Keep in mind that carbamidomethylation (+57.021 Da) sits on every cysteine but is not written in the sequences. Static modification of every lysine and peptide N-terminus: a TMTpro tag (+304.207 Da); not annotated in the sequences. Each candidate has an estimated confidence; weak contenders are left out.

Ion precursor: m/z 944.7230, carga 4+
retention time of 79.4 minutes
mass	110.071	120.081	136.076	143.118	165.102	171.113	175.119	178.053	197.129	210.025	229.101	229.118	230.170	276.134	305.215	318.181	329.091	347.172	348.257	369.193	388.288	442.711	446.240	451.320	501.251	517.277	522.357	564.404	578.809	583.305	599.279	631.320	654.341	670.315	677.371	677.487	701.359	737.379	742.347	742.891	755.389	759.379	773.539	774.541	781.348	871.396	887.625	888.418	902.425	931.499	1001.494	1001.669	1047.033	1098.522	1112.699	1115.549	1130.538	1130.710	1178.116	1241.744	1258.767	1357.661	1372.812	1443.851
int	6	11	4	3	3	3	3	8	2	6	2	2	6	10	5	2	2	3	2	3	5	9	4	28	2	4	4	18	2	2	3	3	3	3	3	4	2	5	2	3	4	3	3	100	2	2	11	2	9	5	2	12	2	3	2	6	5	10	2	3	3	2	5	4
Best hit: YDATM[Oxidation]VEINPMVEDSDGKVLCM[Oxidation]DAK
Probability: 0.65
Alternative assignments: YDATM[Oxidation]VEINPM[Oxidation]VEDSDGKVLCMDAK (0.25)
The doubt is over which residue is modified.
Source protein: Succinate--CoA ligase [ADP-forming] subunit beta, mitochondrial (Sucla2, Q9Z2I9)
Ion assignments under the best match: 451.320 = y1; 902.425 = b5; 305.215 = cleaved tag; 1130.538 = b7; 737.379 = b4-18; 136.076 = immonium Y; 755.389 = b4; 522.357 = y2; 654.341 = b3; 1001.494 = b6; 583.305 = b2; 1357.661 = b9; 578.809 = y7^2

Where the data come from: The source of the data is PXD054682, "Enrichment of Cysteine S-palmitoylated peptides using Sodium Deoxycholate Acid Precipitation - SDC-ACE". Organisms in this study: Acyrthosiphon pisum and Mus musculus. Digest: trypsin. Fragmentation was carried out by HCD.